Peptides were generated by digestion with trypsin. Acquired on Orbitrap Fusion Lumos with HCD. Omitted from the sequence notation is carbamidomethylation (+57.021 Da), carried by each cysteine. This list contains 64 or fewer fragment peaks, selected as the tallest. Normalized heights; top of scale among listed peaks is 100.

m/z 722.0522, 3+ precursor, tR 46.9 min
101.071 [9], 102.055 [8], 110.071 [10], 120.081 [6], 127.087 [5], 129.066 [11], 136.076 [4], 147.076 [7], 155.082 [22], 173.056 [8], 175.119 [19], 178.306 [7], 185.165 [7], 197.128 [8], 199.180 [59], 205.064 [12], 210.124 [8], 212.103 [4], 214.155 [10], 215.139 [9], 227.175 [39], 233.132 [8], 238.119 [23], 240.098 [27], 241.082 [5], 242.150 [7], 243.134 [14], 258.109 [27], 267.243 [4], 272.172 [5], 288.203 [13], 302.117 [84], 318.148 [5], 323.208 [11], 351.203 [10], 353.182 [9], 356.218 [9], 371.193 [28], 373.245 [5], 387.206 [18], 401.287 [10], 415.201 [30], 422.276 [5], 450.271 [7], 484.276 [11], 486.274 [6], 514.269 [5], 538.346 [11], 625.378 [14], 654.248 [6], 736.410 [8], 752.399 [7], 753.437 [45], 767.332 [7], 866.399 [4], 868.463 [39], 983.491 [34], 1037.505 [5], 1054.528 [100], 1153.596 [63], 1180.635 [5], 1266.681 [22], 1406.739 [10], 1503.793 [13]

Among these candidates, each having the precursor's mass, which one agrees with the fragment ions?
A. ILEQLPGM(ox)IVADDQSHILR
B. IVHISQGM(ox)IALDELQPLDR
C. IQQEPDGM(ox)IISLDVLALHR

Choice A (ILEQLPGM(ox)IVADDQSHILR). b and y ions matched in the spectrum: 14 for A, 1 for B and 3 for C.

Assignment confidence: 85%
Other candidates: ILEQLP(ox)GMIVADDQSHILR [10%]
Identified fragments (best match):
1054.528 y9
302.117 internal PGM(ox)
1153.596 y10
199.180 a2
753.437 y6
227.175 b2
868.463 y7
983.491 y8
415.201 internal LPGM(ox)
371.193 internal LEQ
240.098 internal EQ-H2O
258.109 internal EQ
155.082 internal PG
1266.681 y11
175.119 y1
243.134 internal LE
625.378 y5
1503.793 y14-CH4SO
288.203 y2
205.064 internal GM(ox)
484.276 b4
538.346 y4
110.071 imm(H)
401.287 y3
214.155 internal QL-CO
1406.739 y13-CH4SO
101.071 imm(Q)
356.218 b3
353.182 internal LEQ-H2O
215.139 internal LE-CO
102.055 imm(E)
736.410 y6-NH3
242.150 internal QL
514.269 internal PGM(ox)IV
318.148 internal GM(ox)I
127.087 internal PG-CO
1037.505 y9-NH3